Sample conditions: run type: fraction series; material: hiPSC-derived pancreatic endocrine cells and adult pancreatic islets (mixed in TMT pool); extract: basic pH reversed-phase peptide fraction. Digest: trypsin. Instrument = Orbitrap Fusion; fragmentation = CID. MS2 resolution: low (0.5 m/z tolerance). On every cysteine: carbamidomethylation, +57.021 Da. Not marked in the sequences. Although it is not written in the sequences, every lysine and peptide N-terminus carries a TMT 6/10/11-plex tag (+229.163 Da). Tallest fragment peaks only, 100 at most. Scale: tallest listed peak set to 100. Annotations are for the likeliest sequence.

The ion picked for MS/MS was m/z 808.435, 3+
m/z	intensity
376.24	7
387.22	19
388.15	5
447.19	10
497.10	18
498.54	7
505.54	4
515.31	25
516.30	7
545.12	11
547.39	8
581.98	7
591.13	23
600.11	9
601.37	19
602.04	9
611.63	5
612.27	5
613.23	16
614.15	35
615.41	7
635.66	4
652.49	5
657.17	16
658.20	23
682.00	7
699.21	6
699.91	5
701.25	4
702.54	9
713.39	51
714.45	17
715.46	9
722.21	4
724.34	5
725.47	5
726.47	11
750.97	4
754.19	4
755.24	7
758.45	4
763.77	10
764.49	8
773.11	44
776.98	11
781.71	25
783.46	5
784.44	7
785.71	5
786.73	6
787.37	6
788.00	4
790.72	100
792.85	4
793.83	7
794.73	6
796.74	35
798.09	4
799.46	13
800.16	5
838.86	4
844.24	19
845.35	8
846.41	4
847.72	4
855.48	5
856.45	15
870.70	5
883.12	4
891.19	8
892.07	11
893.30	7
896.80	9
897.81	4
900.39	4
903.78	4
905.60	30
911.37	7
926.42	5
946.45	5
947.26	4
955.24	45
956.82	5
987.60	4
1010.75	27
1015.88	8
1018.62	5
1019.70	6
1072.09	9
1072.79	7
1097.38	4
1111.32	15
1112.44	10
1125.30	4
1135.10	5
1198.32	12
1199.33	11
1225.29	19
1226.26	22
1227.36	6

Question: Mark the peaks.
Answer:
387.22 y3+
515.31 y4+
614.15 y5+
844.24 y7+
613.23 y11++
657.17 y12++
600.11 b3+
911.37 b6+
790.72 b13++
905.60 b15++
955.24 b16++
497.10 y4-H2O+
713.39 y6+ or b4+
388.15 y3+ 13C
516.30 y4+ 13C
845.35 y7+ 13C

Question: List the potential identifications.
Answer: QQNLPTVTSPGNLMVVQPDR
Assignment confidence: confident

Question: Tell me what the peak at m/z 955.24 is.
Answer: You are looking at b16++ at m/z 955.24, which corresponds to the first 16 residues (QQNLPTVTSPGNLMVV), charge 2+.

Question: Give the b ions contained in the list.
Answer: b3, b6, b13, b15 and b16.

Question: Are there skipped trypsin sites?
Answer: The peptide contains none.